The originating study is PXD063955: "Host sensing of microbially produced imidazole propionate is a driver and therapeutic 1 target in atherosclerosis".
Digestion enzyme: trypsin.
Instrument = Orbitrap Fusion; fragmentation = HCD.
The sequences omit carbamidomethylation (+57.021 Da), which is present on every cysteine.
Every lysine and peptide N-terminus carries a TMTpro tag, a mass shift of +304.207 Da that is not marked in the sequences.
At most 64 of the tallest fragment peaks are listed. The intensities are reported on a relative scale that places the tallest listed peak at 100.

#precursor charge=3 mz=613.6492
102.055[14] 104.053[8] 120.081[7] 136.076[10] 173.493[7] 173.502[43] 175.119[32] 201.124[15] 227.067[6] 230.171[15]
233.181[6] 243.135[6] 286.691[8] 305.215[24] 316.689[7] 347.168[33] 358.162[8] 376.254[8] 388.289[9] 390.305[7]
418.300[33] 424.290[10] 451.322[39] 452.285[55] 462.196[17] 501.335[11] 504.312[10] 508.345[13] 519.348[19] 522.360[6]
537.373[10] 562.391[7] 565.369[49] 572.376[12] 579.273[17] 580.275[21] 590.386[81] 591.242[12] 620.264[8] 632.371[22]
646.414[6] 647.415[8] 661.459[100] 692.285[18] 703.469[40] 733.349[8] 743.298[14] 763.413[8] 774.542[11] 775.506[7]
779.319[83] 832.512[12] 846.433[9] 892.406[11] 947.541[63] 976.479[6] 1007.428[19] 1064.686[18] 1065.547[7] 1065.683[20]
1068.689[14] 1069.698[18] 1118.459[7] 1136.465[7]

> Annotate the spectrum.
[(175.119, "y1+ +R"), (347.168, "y3+ +GD"), (462.196, "y4+ +D"), (591.242, "y5+ +E"), (692.285, "y6+ +T"), (779.319, "y7+ +S"), (892.406, "y8+ +I"), (1007.428, "y9+ +D"), (1136.465, "y10+ +E"), (418.300, "b1+ +I"), (519.348, "b2+ +T"), (590.386, "b3+ +A"), (703.469, "b4+ +L"), (832.512, "b5+ +E"), (947.541, "b6+ +D"), (1118.459, "y10-H2O+"), (501.335, "b2-H2O+"), (572.376, "b3-H2O+"), (390.305, "a1+"), (562.391, "a3+"), (201.124, "IS internal"), (243.135, "LE internal"), (358.162, "LED internal"), (102.055, "E immonium"), (305.215, "intact tag")]

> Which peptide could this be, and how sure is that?
ITALEDISTEDGDR
Certainty: 99%

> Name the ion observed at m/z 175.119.
You are looking at y1+ at m/z 175.119, which corresponds to the last residue (R), charge 1+.

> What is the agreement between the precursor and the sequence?
Expected m/z 613.6483; deviation +1.5 ppm.